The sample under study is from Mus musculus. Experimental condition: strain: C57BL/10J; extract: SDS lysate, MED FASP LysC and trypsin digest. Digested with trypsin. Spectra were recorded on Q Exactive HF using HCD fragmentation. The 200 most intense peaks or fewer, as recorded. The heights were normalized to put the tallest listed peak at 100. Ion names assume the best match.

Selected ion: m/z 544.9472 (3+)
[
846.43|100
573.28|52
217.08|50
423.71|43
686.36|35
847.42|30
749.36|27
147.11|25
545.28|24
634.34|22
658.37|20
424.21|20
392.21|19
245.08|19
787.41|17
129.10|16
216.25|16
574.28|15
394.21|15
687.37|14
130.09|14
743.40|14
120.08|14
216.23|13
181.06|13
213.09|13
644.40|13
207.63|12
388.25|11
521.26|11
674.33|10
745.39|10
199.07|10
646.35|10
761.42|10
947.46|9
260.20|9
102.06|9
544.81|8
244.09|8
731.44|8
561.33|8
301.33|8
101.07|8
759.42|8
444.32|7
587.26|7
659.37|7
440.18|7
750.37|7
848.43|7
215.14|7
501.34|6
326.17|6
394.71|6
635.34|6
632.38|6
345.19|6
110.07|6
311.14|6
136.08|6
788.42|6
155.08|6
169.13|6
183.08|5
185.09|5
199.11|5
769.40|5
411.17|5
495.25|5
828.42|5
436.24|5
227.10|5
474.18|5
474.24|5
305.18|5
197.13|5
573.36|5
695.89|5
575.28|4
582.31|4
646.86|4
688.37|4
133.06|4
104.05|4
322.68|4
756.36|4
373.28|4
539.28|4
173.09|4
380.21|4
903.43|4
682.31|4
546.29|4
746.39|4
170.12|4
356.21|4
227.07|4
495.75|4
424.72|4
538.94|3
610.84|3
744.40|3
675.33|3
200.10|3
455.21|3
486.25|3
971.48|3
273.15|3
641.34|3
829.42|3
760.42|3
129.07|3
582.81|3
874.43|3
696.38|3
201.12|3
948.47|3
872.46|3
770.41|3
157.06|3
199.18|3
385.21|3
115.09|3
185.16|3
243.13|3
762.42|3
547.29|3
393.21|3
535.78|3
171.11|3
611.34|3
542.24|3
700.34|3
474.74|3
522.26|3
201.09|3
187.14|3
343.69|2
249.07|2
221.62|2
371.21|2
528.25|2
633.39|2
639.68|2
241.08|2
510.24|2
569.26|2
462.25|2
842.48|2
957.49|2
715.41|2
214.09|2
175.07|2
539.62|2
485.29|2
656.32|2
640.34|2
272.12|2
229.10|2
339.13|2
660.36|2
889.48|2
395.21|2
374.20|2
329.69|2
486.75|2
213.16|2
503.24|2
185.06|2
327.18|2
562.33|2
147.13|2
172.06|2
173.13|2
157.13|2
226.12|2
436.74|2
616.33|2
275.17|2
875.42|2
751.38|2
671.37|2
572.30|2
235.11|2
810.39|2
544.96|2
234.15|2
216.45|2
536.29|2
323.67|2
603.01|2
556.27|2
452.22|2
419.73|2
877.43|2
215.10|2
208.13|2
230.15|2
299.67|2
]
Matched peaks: 147.11 [y_1 +K] | 305.18 [y_3 +GT] | 392.21 [y_4 +S] | 521.26 [y_5 +E] | 634.34 [y_6 +L] | 749.36 [y_7 +D] | 423.71 [y_8(2+) +P] | 947.46 [y_9 +T] | 474.24 [y_9(2+)] | 345.19 [b_3 +SRT] | 221.62 [b_4(2+) +P] | 573.28 [b_5 +M] | 686.36 [b_6 +I] | 343.69 [b_6(2+)] | 787.41 [b_7 +T] | 394.21 [b_7(2+)] | 129.10 [y_1-H2O] | 130.09 [y_1-NH3] | 230.15 [y_2-H2O] | 374.20 [y_4-H2O] | 503.24 [y_5-H2O] | 616.33 [y_6-H2O] | 828.42 [y_8-H2O] | 769.40 [b_7-H2O] | 385.21 [b_7-H2O(2+)] | 656.32 [b_12-NH3(2+)] | 545.28 [a_5] | 658.37 [a_6] | 759.42 [a_7] | 538.94 [p-H2O(3+)] | 539.28 [p-NH3(3+)] | 171.11 [internal TP-CO] | 185.09 [internal PD-CO] | 187.14 [internal IT-CO] | 197.13 [internal IT-H2O] | 199.07 [internal ES-H2O] | 199.11 [internal TP] | 213.09 [internal PD] | 215.14 [internal IT] | 217.08 [internal ES] | 229.10 [internal PM] | 243.13 [internal LE] | 326.17 [internal PDL] | 455.21 [internal PDLE] | 486.25 [internal RTPM] | 102.06 [imm E] | 104.05 [imm M] | 214.09 [internal PD M+1] | 327.18 [internal PDL M+1] | 393.21 [y_4 M+1] | 394.71 [b_7(2+) M+1] | 395.21 [b_7(2+) M+2] | 424.21 [y_8(2+) M+1] | 424.72 [y_8(2+) M+2] | 474.74 [y_9(2+) M+1] | 522.26 [y_5 M+1] | 539.62 [p-NH3(3+) M+1] | 546.29 [a_5 M+1] | 547.29 [a_5 M+2] | 574.28 [b_5 M+1] | 635.34 [y_6 M+1] | 659.37 [a_6 M+1] | 687.37 [b_6 M+1] | 688.37 [b_6 M+2] | 750.37 [y_7 M+1] | 760.42 [a_7 M+1] | 770.41 [b_7-H2O M+1] | 788.42 [b_7 M+1] | 829.42 [y_8-H2O M+1]
Possible sequences:
#1 SRTPMITPDLESGTK, 99%
Modified residues: none
Formula: C68H117N19O25S
Theoretical neutral mass: 1631.8189 Da
Protein match: Plexin-A1 (Plxna1, P70206)
Neutral mass: 1631.820 Da
Probable second peptide in the scan: DEDSAEALLK/2 at m/z 545.77, with 245.08 [b_2] | 260.20 [y_2] | 373.28 [y_3] | 444.32 [y_4] | 573.36 [y_5] | 644.40 [y_6]